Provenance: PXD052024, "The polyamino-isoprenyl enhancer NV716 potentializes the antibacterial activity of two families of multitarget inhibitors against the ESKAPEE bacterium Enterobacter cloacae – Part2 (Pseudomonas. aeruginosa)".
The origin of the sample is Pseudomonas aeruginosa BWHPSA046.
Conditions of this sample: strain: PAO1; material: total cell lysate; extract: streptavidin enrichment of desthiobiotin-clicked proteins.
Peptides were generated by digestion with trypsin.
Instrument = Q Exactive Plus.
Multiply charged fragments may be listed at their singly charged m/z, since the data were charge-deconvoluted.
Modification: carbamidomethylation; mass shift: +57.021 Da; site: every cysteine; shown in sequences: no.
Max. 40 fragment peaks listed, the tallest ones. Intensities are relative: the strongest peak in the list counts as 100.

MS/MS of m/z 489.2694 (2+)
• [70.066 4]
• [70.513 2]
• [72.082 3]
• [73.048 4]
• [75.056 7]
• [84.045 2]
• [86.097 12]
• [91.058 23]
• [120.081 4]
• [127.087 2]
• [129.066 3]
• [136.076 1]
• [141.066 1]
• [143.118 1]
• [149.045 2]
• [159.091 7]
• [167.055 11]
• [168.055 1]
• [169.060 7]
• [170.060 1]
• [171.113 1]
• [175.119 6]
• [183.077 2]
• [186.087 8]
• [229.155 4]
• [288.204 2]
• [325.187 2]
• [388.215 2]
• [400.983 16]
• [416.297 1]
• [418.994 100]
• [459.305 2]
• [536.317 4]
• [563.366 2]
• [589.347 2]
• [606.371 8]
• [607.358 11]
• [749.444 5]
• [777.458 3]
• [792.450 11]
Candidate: GQWFK[Carbamyl]LR
How sure: strong
Elemental formula: C46H68N14O10 | Mass error: -0.0 ppm | Share of listed intensity explained: 25% | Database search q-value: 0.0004 | Species: Pseudomonas aeruginosa | Observed mass: 976.524 Da
Fragment annotation: immonium Q-17 = 84.045, immonium L/I = 86.097, immonium F = 120.081, immonium W = 159.091, b2-17 = 169.060, y1 = 175.119, b2 = 186.087, y2 = 288.204, y5-17^2 = 388.215, y3 = 459.305, y4-17 = 589.347, y4 = 606.371, y5 = 792.450